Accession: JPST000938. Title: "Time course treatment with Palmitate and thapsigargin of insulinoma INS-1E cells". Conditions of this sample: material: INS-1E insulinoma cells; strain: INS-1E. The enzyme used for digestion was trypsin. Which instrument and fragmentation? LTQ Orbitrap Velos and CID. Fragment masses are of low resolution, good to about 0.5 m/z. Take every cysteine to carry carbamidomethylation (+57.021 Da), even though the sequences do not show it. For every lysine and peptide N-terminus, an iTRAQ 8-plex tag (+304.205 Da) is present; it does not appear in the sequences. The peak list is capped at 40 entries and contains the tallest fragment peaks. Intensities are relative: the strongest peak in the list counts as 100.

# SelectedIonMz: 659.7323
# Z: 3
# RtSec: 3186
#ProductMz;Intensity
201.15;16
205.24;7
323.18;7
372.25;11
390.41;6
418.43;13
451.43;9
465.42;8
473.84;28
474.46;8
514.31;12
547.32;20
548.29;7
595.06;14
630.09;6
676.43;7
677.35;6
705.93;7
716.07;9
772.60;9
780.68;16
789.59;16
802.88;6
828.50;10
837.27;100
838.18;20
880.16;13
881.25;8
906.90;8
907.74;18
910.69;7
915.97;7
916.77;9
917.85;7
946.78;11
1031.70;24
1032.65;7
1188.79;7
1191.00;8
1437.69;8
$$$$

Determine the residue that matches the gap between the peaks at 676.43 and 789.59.
The gap comes to 113.16. The residue that fits is leucine or isoleucine (L/I), residue mass 113.08.

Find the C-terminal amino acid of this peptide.
Lysine (K).

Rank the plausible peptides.
1. IEEIIEPLREK [0.99]

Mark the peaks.
451.43 -> y1, 946.78 -> y5, 473.84 -> y5 2+, 1188.79 -> y7, 595.06 -> y7 2+, 716.07 -> y9 2+, 780.68 -> y10 2+, 418.43 -> b1, 547.32 -> b2, 676.43 -> b3, 789.59 -> b4, 1031.70 -> b6, 390.41 -> a1, 548.29 -> b2 13C, 1032.65 -> b6 13C

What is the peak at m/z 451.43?
The peak at m/z 451.43 is the ion y1, which here means the last residue (K), charge 1+.